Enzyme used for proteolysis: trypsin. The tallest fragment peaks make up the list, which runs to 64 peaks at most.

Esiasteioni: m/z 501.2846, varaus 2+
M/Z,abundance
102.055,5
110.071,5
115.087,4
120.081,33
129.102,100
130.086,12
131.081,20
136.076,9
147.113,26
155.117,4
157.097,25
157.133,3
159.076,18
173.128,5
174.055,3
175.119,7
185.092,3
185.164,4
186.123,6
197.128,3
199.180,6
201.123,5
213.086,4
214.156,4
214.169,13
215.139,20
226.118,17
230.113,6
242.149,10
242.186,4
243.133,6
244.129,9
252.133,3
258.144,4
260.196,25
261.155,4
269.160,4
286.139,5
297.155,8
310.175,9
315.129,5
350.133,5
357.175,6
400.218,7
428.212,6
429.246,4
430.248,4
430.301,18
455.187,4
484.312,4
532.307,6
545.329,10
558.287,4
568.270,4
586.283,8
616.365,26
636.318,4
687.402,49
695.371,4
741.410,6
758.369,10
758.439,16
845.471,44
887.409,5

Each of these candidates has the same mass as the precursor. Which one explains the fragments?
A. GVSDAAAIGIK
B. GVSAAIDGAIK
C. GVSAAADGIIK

C.

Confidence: 99%
Matched peaks:
m/z 129.102: a2
m/z 130.086: y1-NH3
m/z 131.081: internal SA-CO
m/z 147.113: y1
m/z 157.097: b2
m/z 159.076: internal SA
m/z 226.118: b3-H2O
m/z 230.113: internal SAA
m/z 242.186: y2-H2O
m/z 244.129: b3
m/z 258.144: internal VSA
m/z 260.196: y2
m/z 286.139: internal DGI
m/z 297.155: b4-H2O
m/z 315.129: internal AADG
m/z 357.175: internal ADGI
m/z 430.301: y4
m/z 545.329: y5
m/z 616.365: y6
m/z 687.402: y7
m/z 741.410: y8-NH3
m/z 758.439: y8
m/z 845.471: y9